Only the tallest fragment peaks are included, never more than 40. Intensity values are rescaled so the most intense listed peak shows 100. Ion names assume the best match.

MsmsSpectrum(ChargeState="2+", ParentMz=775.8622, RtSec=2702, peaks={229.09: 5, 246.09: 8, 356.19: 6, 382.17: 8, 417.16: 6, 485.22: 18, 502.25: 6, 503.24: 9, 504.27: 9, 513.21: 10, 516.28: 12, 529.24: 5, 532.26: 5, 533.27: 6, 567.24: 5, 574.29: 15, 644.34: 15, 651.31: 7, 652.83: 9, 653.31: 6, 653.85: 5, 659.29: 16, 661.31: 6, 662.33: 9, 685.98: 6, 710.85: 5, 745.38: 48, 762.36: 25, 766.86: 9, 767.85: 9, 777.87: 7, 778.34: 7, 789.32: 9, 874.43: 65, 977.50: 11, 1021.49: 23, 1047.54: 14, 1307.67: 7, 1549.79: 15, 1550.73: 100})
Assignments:
  516.28 y6
  644.34 y8
  745.38 y9
  874.43 y10
  1021.49 y11
  246.09 b2
  417.16 b5
  502.25 y11-18(2+)
  513.21 b6-17
  659.29 b7-18
  789.32 b8-17
  766.86 precursor-18(2+)
  1550.73 precursor
Candidate peptides:
  MNGGGLFETGAGGSAPK | very likely, 90%
Modified residues: none
Molecular formula: C65H103N19O23S
Theoretical neutral mass: 1549.7195 Da
Explained intensity: 58%
Cleavages seen: 7 of 16
Observed mass: 1549.710 Da
Cleavage: one end was not made by the enzyme

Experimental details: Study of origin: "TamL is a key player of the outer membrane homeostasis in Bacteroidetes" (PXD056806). Biological source: Flavobacterium johnsoniae. Sample details: medium: CYE medium. Protein digestion was performed with trypsin. Measured on timsTOF Pro.